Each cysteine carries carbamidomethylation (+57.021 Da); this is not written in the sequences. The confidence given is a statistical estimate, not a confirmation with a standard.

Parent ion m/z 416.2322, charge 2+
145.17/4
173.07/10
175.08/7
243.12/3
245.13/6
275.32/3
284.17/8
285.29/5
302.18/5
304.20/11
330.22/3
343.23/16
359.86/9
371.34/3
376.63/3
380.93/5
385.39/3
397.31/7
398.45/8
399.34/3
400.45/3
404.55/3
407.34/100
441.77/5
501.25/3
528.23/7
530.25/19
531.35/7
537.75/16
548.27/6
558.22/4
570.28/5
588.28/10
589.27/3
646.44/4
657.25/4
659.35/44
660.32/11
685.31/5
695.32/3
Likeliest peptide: ATELLER (95%)
Modifications: none
Elemental formula: C35H62N10O13
Theoretical neutral mass: 830.4498 Da
Error: +0.1 ppm
Bond coverage: 4 of 6
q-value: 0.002
Source protein: NADH dehydrogenase [ubiquinone] 1 beta subcomplex subunit 9 (A0A8W8KG45)
Location: 71-77
Species: Magallana gigas
Observed mass: 830.450 Da
Fragment assignments: 145.17 is a2, 173.07 is b2, 175.08 is y1, 284.17 is b3-H2O, 302.18 is b3, 304.20 is y2, 397.31 is b4-H2O, 407.34 is precursor-H2O^2+, 528.23 is b5, 530.25 is y4, 531.35 is y4 13C, 657.25 is b6, 659.35 is y5, 660.32 is y5 13C

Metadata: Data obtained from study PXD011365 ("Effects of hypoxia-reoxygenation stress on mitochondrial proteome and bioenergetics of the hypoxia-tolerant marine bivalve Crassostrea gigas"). Sampled organism(s): Magallana gigas. Sample details: material: gill mitochondria; extract: phosphoprotein-enriched mitochondrial proteins. Enzymatic digestion was performed using trypsin. Fragment masses are of low resolution, good to about 0.5 m/z.